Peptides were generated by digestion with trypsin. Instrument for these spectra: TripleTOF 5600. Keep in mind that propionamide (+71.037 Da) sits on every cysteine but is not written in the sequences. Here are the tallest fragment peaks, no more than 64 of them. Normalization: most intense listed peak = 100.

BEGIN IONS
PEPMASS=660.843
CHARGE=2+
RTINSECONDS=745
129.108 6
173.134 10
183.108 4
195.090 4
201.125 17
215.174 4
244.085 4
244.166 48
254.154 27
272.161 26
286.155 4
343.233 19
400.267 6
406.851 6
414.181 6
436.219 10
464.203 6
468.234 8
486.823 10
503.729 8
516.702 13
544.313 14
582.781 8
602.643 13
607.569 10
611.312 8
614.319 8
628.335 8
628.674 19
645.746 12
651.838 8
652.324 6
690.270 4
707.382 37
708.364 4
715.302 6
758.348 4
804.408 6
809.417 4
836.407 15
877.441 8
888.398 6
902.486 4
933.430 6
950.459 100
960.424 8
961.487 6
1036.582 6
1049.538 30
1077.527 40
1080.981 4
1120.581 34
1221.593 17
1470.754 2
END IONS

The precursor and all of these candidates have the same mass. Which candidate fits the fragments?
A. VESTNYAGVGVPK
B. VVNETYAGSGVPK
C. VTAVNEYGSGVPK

(C)
b and y ions matched: 5 for A, 6 for B and 14 for C.

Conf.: confident
Fragment annotation:
  950.459 y9
  244.166 y2
  1077.527 b11
  707.382 y7
  1120.581 y11
  1049.538 y10
  254.154 b3-H2O
  272.161 b3
  343.233 y3
  201.125 b2
  1221.593 y12
  836.407 y8
  544.313 y6
  611.312 y12++
  614.319 b6
  651.838 parent-H2O++
  960.424 b10-H2O
  652.324 parent-NH3++
  933.430 y9-NH3